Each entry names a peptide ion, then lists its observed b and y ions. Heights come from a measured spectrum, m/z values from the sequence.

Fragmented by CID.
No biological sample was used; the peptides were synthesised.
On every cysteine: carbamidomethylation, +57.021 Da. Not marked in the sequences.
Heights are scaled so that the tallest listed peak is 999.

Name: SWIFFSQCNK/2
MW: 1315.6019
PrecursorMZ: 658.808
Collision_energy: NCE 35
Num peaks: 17
261.156 40 y2
274.119 519 b2
387.203 350 b3
421.186 140 y3
522.253 120 y8^2
534.271 230 b4
549.245 160 y4
615.292 60 y9^2
636.277 589 y5
681.340 200 b5
768.372 90 b6
783.345 529 y6
896.430 90 b7
930.414 999 y7
1043.498 529 y8
1056.461 50 b8
1170.504 70 b9

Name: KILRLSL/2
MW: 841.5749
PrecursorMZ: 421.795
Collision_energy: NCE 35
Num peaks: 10
132.102 45 y1
219.134 23 y2
242.186 68 b2
356.247 318 b6^2
488.319 91 y4
511.371 23 b4
601.403 999 y5
624.456 23 b5
711.488 91 b6
714.487 908 y6

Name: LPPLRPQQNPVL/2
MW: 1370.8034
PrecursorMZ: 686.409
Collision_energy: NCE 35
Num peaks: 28
211.144 30 b2
231.170 20 y2
308.197 60 b3
328.223 110 y3
337.721 10 b6^2
421.281 20 b4
442.266 70 y4
465.780 30 b8^2
476.272 30 y8^2
522.801 140 b9^2
532.814 20 y9^2
570.325 90 y5
571.327 440 b10^2
577.382 280 b5
581.341 150 y10^2
620.862 909 b11^2
629.867 999 y11^2
674.435 170 b6
698.383 30 y6
795.436 260 y7
802.493 80 b7
930.552 150 b8
951.537 70 y8
1044.595 310 b9
1064.621 20 y9
1141.648 20 b10
1161.674 390 y10
1240.716 10 b11

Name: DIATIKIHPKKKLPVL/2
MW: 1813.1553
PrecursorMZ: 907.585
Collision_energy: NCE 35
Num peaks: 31
328.223 150 y3
401.203 40 b4
441.307 100 y4
514.287 30 b5
559.340 20 b10^2
569.402 90 y5
623.388 50 b11^2
642.382 40 b6
650.945 100 y11^2
687.435 90 b12^2
697.497 90 y6
707.487 90 y12^2
743.977 979 b13^2
755.466 260 b7
758.011 130 y13^2
792.503 200 b14^2
793.529 100 y14^2
825.592 50 y7
842.038 999 b15^2
850.071 310 y15^2
892.525 420 b8
922.645 330 y8
989.578 10 b9
1059.704 330 y9
1117.673 90 b10
1172.788 180 y10
1245.768 170 b11
1300.883 140 y11
1373.863 180 b12
1413.967 30 y12
1486.947 450 b13

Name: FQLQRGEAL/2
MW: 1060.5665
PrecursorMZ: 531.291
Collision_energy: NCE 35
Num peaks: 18
203.139 180 y2
276.134 539 b2
332.182 150 y3
337.193 10 b5^2
365.703 30 b6^2
389.218 180 b3
393.727 40 y7^2
430.225 190 b7^2
457.756 260 y8^2
465.743 869 b8^2
517.277 70 b4
545.304 150 y5
673.378 340 b5
730.399 50 b6
786.447 999 y7
859.442 420 b7
914.505 40 y8
930.479 100 b8

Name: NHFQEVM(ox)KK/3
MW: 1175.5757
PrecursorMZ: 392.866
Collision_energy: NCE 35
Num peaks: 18
147.113 30 y1
252.109 303 b2
261.159 303 y4^2
264.122 61 b4^2
275.208 30 y2
325.681 61 y5^2
328.643 91 b5^2
378.177 151 b6^2
399.178 91 b3
422.243 242 y3
451.695 61 b7^2
463.244 999 y7^2
515.742 121 b8^2
521.312 151 y4
527.236 121 b4
531.774 242 y8^2
650.354 91 y5
656.279 272 b5

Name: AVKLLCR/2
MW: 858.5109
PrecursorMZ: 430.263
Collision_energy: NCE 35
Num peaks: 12
171.113 30 b2
175.119 20 y1
299.208 40 b3
335.150 80 y2
345.210 999 y5^2
394.744 160 y6^2
412.292 290 b4
448.234 450 y3
525.376 40 b5
561.318 679 y4
685.407 10 b6
689.413 240 y5

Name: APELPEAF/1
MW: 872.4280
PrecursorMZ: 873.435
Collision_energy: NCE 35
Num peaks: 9
298.140 180 b3
366.166 10 y3
411.224 130 b4
463.219 999 y4
508.277 30 b5
576.303 180 y5
637.319 180 b6
708.356 779 b7
802.398 60 y7

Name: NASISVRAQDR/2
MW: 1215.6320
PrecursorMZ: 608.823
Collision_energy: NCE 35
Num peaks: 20
175.119 126 y1
186.087 57 b2
273.119 57 b3
290.146 23 y2
323.175 11 y5^2
372.709 23 y6^2
416.225 23 y7^2
418.204 46 y3
464.254 11 b9^2
472.767 57 y8^2
473.235 23 b5
489.242 184 y4
516.283 92 y9^2
551.802 46 y10^2
728.405 126 b7
799.442 34 b8
831.443 11 y7
927.501 218 b9
944.527 23 y8
1042.528 999 b10